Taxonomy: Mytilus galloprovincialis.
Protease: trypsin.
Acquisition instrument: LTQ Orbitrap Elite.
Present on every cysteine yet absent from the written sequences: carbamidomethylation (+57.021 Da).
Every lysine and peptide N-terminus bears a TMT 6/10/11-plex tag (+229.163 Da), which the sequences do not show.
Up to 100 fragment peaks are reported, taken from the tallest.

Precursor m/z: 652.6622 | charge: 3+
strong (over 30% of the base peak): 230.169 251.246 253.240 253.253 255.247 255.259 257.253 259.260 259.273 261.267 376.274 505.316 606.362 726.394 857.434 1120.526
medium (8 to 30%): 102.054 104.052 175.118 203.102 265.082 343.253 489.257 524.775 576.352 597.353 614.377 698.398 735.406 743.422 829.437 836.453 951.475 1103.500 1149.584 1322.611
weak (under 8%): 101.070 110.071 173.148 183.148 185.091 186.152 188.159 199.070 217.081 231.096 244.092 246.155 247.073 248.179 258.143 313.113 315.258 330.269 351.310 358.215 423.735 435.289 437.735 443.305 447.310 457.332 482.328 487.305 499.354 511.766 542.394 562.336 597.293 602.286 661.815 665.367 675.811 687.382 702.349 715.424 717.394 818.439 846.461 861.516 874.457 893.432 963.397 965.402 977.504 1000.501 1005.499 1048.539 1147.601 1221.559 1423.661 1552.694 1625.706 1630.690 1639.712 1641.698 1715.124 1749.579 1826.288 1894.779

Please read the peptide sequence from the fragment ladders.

The precursor is at m/z 652.6622, its charge is 3+, and its neutral mass is 1954.965 Da.

From a start of water plus a proton (19.018), the y ions read from the C-terminal end:
y1 376.274: +357.256 = K(+229.16)
y2 505.316: +129.042 = E
y3 606.362: +101.046 = T
y4 735.406: +129.044 = E
y5 836.453: +101.047 = T
y6 951.475: +115.022 = D
From the final y ion to the whole peptide (MH+): 1004.50 = an unread stretch

b ladder (N-terminus first), start = proton (1.007):
b1 343.253: +342.246 = L/I with the terminal +229.16
b2 499.354: +156.101 = R
b3 614.377: +115.023 = D
b4 743.422: +129.045 = E
b5 874.457: +131.035 = M
b6 1005.499: +131.042 = M
b7 1120.526: +115.027 = D

The spectrum is assigned to IRDEMMDTETEK, calculated mass 1954.975 Da. The masses do not tell L from I, so that choice is not read from the ladders.

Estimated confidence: 0.99
Fragment matches: immonium E (102.054), immonium M (104.052), intact tag (230.169), a1 (315.258), b1 (343.253), y1 (376.274), b5++ (437.735), b2-NH3 (482.328), y2-H2O (487.305), b2 (499.354), y2 (505.316), b3-NH3 (597.353), b8-H2O++ (602.286), y3 (606.362), b3 (614.377), b9++ (675.811), a4 (715.424), y4-H2O (717.394), b4-NH3 (726.394), y4 (735.406), b4 (743.422), y5-H2O (818.439), y5 (836.453), a5 (846.461), b5-NH3 (857.434), b5 (874.457), y6 (951.475), a6 (977.504), b6 (1005.499), b7-NH3 (1103.500), b7 (1120.526)